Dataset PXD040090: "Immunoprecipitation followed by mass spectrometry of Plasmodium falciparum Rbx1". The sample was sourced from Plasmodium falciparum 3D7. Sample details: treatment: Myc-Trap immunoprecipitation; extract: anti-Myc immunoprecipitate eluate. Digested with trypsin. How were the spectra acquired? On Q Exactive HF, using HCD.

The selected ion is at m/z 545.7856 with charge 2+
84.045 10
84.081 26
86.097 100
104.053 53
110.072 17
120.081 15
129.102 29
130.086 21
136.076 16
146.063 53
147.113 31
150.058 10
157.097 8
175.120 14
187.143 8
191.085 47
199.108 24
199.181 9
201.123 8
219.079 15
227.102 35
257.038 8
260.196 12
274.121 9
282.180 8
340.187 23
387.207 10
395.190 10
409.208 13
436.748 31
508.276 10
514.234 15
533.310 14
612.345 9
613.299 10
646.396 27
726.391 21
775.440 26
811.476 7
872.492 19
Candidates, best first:
  MSPELC[Propionamide]VLK	fair
Neutral mass: 1089.557 Da
Ion assignments:
84.045	imm(E-H2O)
84.081	imm(K-NH3)
86.097	imm(L/I)
104.053	imm(M)
129.102	y1-H2O
130.086	y1-NH3
147.113	y1
191.085	a2
199.108	PE-CO internal
219.079	b2
227.102	PE internal
260.196	y2
274.121	C[Propionamide]V internal
340.187	PEL internal
387.207	LC[Propionamide]V internal
436.748	y7^2+
514.234	PELC[Propionamide] internal
533.310	y4
613.299	PELC[Propionamide]V internal
646.396	y5
775.440	y6
872.492	y7